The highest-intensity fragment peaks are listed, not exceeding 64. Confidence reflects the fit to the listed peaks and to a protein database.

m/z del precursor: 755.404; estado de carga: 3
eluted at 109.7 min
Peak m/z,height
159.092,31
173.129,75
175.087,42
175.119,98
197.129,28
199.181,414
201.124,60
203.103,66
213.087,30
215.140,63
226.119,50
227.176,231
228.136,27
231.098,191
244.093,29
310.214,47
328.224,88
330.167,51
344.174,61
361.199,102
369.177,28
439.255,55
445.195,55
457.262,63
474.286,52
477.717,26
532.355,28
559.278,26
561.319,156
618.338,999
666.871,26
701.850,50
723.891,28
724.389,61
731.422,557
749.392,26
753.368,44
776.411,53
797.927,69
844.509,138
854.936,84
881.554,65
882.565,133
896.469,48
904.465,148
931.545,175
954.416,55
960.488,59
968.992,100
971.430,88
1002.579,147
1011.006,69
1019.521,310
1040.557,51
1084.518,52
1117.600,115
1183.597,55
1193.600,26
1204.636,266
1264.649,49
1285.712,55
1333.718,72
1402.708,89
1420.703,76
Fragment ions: 175.119 (y_1 +R); 361.199 (y_2 +W); 474.286 (y_3 +L); 561.319 (y_4 +S); 618.338 (y_5 +G); 731.422 (y_6 +L); 844.509 (y_7 +L); 931.545 (y_8 +S); 1002.579 (y_9 +A); 1117.600 (y_10 +D); 1204.636 (y_11 +S); 666.871 (y_12^2+ +K); 723.891 (y_13^2+ +N); 854.936 (y_15^2+ +DF); 904.465 (y_16^2+ +V); 968.992 (y_17^2+ +E); 1019.521 (y_18^2+ +T); 227.176 (b_2 +LL); 328.224 (b_3 +T); 457.262 (b_4 +E); 1420.703 (b_13); 344.174 (y_2-NH3); 960.488 (y_17-NH3^2+); 1011.006 (y_18-NH3^2+); 310.214 (b_3-H2O); 439.255 (b_4-H2O); 1402.708 (b_13-H2O); 701.850 (b_13-H2O^2+); 199.181 (a_2); 749.392 (p-H2O^3+); 173.129 (int. SL-CO); 197.129 (int. LT-H2O); 201.124 (int. SL); 203.103 (int. TE-CO); 213.087 (int. TE-H2O); 215.140 (int. LT); 231.098 (int. TE); 330.167 (int. TEV); 445.195 (int. TEVD); 159.092 (Imm-W)
Proposed peptide: LLTEVDFNKSDASLLGSLWR, 0.99
Modified residues: none
Elemental formula: C102H162N26O32
Monoisotopic mass: 2263.1848 Da
Intensity explained: 82%
Bonds covered: 17 of 19
Source protein: RecQ-like DNA helicase BLM (BLM, P54132)
Position in protein: 410-429
Taxon: Homo sapiens
Measured neutral mass: 2263.190 Da
Order not fixed by the main ion series: D6-F7

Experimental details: Material from Homo sapiens was analysed. Conditions of this sample: treatment: SP1 motif DNA; method: label-free; reduction/alkylation: DTT and iodoacetamide. The proteins were cleaved with trypsin. Acquired with HCD fragmentation.